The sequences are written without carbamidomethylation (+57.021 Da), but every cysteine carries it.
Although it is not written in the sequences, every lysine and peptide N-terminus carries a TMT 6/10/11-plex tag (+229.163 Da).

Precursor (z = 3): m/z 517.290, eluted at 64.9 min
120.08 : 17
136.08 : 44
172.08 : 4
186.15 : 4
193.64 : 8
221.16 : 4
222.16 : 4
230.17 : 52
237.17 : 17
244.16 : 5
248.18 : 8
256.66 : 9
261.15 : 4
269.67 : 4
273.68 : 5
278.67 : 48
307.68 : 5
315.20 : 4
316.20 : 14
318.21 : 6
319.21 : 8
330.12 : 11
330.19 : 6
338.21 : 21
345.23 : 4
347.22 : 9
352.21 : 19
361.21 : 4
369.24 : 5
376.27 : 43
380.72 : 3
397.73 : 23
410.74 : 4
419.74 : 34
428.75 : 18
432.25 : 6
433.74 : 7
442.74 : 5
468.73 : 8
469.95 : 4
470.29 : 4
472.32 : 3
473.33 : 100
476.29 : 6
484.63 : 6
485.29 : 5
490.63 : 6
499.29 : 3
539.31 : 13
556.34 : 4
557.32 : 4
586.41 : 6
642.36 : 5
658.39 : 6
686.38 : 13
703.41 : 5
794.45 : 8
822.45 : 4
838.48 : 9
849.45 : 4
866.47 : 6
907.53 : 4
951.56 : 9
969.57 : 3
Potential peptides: {"RTS[+79.9663]FYLPK": "firm"}
Modified residues: phosphorylation on S3
Explained intensity: 53%
Bond coverage: 5 of 7
Order taken from the database: S3-Y5
Annotation: imm(F) = 120.08, imm(Y) = 136.08, b1++ = 193.64, tag ion = 230.17, y2++ = 237.17, b2++ = 244.16, b3-H3PO4++ = 278.67, b4-H3PO4++ = 352.21, y1 = 376.27, b5-H3PO4++ = 433.74, b2-NH3 = 470.29, y2 = 473.33, p-H3PO4+++ = 484.63, b3-H3PO4 = 556.34, y3 = 586.41, b4-H3PO4 = 703.41, b5-H3PO4 = 866.47

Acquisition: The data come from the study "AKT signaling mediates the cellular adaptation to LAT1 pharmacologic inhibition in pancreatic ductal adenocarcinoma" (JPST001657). Sample: Homo sapiens. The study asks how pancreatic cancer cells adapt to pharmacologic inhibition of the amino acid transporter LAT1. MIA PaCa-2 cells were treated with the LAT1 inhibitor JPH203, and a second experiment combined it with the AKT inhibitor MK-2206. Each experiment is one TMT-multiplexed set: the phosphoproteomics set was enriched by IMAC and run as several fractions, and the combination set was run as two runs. Proteolysis: trypsin. Instrument | Q Exactive.